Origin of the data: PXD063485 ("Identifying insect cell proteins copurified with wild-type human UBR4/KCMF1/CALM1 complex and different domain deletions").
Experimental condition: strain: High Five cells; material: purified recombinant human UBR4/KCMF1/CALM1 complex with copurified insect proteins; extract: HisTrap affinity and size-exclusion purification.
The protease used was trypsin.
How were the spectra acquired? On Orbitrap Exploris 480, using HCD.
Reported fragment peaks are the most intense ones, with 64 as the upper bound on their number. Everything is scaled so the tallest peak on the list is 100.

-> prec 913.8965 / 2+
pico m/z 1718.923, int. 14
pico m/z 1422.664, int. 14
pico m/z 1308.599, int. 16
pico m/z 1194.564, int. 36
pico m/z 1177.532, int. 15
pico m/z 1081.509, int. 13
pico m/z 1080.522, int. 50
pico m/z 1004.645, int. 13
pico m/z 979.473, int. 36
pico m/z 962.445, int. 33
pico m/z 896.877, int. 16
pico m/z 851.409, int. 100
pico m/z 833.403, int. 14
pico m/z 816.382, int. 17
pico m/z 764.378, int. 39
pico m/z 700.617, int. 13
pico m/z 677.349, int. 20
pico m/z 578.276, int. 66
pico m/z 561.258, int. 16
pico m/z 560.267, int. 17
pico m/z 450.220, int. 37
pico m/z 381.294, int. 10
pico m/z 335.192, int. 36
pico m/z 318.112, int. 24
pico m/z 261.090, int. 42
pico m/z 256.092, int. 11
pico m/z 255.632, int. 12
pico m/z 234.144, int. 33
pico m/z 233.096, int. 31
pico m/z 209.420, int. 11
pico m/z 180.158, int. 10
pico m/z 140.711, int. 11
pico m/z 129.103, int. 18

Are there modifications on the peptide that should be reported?
Negative.

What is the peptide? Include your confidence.
  MEGSNNNTQSSVQDTSK (confidence 99%)

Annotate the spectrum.
y1-H2O at 129.10, a2 at 233.10, y2 at 234.14, b2 at 261.09, b3 at 318.11, y3 at 335.19, y4 at 450.22, y5-H2O at 560.27, y5-NH3 at 561.26, y5 at 578.28, y6 at 677.35, y7 at 764.38, y8-H2O at 833.40, y8 at 851.41, y9-NH3 at 962.45, y9 at 979.47, y10 at 1080.52, y11-NH3 at 1177.53, y11 at 1194.56, y12 at 1308.60, y13 at 1422.66

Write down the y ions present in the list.
y2, y3, y4, y5, y6, y7, y8, y9, y10, y11, y12 and y13.

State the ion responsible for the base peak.
m/z 851.409: y8, the last 8 residues (SSVQDTSK), charge 1+.